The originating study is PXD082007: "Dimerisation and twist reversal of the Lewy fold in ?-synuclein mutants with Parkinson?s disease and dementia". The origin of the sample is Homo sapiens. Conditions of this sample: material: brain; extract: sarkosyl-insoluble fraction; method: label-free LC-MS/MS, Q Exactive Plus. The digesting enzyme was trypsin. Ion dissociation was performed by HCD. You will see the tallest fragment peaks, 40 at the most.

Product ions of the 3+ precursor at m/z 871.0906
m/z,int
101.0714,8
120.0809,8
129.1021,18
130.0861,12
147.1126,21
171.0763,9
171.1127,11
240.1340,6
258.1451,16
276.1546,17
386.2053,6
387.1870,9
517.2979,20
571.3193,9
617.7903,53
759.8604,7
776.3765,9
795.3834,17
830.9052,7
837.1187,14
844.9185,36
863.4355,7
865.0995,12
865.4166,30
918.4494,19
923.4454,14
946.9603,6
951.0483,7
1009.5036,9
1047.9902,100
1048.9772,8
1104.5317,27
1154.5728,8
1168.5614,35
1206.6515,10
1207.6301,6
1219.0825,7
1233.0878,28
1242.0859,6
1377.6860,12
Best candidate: C(+57.02)LQRQNRYDGQVAVFGSDLQEK (prob. 0.90)
Modified residues: carbamidomethylation on C1
Elemental formula: C110H175N35O37S
Theoretical neutral mass: 2610.2609 Da
Share of listed intensity explained: 81%
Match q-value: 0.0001
Identified fragments: 101.0714 = Q immonium, 120.0809 = F immonium, 129.1021 = y1-H2O, 130.0861 = y1-NH3, 147.1126 = y1, 171.1127 = int(VA), 258.1451 = y2-H2O, 276.1546 = y2, 386.2053 = y3-H2O, 387.1870 = y3-NH3, 517.2979 = y4, 617.7903 = b9 2+, 759.8604 = b12 2+, 776.3765 = y7, 795.3834 = b13 2+, 844.9185 = b14 2+, 865.4166 = precursor-NH3 3+, 918.4494 = b15 2+, 923.4454 = y8, 946.9603 = b16 2+, 1047.9902 = b18 2+, 1104.5317 = b19 2+, 1168.5614 = b20 2+, 1233.0878 = b21 2+, 1377.6860 = y13